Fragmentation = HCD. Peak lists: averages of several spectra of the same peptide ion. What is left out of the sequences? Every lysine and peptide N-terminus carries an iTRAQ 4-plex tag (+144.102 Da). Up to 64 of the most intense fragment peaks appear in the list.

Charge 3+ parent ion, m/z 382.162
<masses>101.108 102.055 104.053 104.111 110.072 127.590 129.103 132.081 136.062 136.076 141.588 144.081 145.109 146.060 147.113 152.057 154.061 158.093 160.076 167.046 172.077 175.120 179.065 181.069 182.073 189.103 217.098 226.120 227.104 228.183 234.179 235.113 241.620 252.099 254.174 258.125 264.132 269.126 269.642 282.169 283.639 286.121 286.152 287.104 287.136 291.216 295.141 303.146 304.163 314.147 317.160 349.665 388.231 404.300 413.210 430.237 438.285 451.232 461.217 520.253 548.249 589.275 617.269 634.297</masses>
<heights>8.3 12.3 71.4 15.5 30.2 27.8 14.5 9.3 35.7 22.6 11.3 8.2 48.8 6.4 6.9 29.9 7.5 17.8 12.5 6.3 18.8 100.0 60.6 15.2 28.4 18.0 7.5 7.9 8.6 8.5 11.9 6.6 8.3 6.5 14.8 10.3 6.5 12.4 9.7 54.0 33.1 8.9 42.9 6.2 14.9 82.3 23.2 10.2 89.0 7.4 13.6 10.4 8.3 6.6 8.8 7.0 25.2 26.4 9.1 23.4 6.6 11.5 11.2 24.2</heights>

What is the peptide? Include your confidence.
HMNS[Phospho]FER
Probability correct: 0.99

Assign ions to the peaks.
175.120 -> y1+ | 304.163 -> y2+ | 104.053 -> imm(M) | 282.169 -> b1+ | 145.109 -> tag ion | 286.152 -> y2-H2O+ | 110.072 -> imm(H) | 451.232 -> y3+ | 634.297 -> y5-H3PO4+ | 520.253 -> y4-H3PO4+ | 158.093 -> y1-NH3+ | 287.136 -> y2-NH3+ | 254.174 -> a1+ | 102.055 -> imm(E) | 141.588 -> b1++ | 413.210 -> b2+ | 226.120 -> y3++ | 264.132 -> b3++

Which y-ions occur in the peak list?
y1, y2 and y3.

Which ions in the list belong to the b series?
b1, b2 and b3.

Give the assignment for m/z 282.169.
m/z 282.169 is assigned as b1+, that is, the first residue (H), charge 1+.